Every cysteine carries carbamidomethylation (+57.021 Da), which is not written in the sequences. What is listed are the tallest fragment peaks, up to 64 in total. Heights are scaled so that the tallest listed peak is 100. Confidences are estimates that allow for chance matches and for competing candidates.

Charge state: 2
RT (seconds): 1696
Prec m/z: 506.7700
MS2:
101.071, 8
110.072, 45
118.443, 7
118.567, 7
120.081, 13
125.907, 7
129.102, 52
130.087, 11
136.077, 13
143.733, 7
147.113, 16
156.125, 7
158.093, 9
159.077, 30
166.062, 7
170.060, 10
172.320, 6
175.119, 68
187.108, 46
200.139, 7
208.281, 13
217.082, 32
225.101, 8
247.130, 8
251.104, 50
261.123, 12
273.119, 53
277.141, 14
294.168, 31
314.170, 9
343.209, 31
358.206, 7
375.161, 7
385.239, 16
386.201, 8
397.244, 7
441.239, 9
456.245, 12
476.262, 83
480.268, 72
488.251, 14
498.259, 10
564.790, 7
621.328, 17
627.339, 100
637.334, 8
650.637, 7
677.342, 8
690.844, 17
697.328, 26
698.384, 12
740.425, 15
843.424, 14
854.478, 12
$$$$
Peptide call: TGNLFHRPA
Assignment confidence: confident
Mods: none
Theoretical neutral mass: 1011.5250 Da
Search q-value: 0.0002
Species: Homo sapiens
Peak annotations: 187.108 is y2, 343.209 is y3, 480.268 is y4, 627.339 is y5, 314.170 is y5++, 740.425 is y6, 456.245 is y8++, 159.077 is b2, 273.119 is b3, 386.201 is b4, 358.206 is a4, 498.259 is precursor-NH3++, 294.168 is internal HR, 441.239 is internal FHR, 110.072 is Imm-H, 120.081 is Imm-F

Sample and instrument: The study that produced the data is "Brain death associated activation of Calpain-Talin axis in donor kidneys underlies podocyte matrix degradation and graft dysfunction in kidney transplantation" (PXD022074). The analysed material came from Homo sapiens. Protease: trypsin. MS used: Q Exactive HF.